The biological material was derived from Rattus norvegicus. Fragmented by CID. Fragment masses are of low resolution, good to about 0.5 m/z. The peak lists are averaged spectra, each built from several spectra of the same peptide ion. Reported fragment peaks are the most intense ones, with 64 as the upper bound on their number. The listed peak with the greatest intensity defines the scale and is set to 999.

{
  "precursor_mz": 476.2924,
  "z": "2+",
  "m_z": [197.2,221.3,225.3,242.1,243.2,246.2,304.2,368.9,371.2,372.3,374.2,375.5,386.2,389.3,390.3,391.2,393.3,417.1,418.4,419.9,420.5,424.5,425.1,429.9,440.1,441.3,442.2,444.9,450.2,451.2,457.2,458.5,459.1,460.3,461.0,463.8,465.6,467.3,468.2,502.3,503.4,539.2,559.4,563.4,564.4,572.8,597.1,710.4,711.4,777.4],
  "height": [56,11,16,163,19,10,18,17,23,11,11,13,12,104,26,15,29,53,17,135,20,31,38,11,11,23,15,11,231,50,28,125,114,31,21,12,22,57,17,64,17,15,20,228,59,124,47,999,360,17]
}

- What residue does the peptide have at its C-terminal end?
  Arginine, i.e. R.

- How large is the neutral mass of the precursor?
  Evaluating 2 × (m/z − 1.00728) gives 950.570 Da.

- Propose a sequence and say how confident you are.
  LKFLGFAR (99%)

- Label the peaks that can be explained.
  393.3 is y(3), 450.2 is y(4), 563.4 is y(5), 710.4 is y(6), 419.9 is y(7)^2+, 242.1 is b(2), 389.3 is b(3), 502.3 is b(4), 559.4 is b(5), 371.2 is b(3)-18, 467.3 is precursor-18^2+, 390.3 is b(3) M+1, 451.2 is y(4) M+1, 503.4 is b(4) M+1, 564.4 is y(5) M+1, 711.4 is y(6) M+1

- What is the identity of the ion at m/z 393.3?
  Assignment for m/z 393.3: y(3), i.e. the last 3 residues (FAR), charge 1+.